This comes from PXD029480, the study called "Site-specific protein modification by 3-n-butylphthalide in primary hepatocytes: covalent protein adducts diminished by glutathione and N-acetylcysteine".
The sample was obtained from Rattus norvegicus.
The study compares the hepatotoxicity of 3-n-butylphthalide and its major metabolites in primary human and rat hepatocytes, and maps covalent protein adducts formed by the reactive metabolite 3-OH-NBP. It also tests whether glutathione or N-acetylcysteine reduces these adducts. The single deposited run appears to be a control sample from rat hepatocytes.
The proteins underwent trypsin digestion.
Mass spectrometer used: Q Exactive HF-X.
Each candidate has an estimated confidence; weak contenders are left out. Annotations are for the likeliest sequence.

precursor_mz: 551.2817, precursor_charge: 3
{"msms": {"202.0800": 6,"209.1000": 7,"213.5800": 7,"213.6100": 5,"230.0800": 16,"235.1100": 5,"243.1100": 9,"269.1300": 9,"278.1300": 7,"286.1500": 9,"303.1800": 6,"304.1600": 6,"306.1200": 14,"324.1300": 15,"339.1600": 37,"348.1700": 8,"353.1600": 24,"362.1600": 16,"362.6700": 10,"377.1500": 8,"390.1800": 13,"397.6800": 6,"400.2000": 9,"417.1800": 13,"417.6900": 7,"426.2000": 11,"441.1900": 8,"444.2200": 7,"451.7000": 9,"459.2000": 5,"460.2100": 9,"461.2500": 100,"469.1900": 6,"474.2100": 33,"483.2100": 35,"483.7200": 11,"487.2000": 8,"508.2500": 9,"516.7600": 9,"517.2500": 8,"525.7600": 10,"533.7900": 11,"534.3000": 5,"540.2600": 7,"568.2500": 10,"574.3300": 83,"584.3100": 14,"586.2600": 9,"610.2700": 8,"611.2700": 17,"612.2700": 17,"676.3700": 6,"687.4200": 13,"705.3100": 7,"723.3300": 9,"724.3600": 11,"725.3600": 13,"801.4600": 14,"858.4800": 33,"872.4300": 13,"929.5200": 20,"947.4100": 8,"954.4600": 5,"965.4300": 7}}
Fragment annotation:
- 243.11: internal AGN
- 286.15: y2-17
- 303.18: y2
- 306.12: b3-18
- 324.13: b3
- 353.16: b6-18(2+)
- 362.16: b6(2+)
- 397.68: b7(2+)
- 400.20: internal HYV
- 417.18: b8-18(2+)
- 426.20: b8(2+)
- 444.22: y4-17
- 459.20: a4
- 461.25: y4
- 469.19: b4-18
- 474.21: b9-18(2+)
- 483.21: b9(2+)
- 487.20: b4
- 533.79: y10(2+)
- 568.25: b5-18
- 574.33: y5
- 586.26: b5
- 687.42: y6
- 705.31: b6-18
- 723.33: b6
- 801.46: y7
- 858.48: y8
- 929.52: y9
- 947.41: b9-18
- 965.43: b9
Proposed peptides:
#1 EGHYVHAGNILGTQR (0.99)
Molecular formula: C71H110N24O22 | Theoretical neutral mass: 1650.8227 Da | Mass error: +0.4 ppm | Bonds covered: 10 of 14 | Organism: Rattus norvegicus | Specificity: one end was not made by the enzyme | Order not shown by the fragments: E1-H3, G12-T13, Q14-R15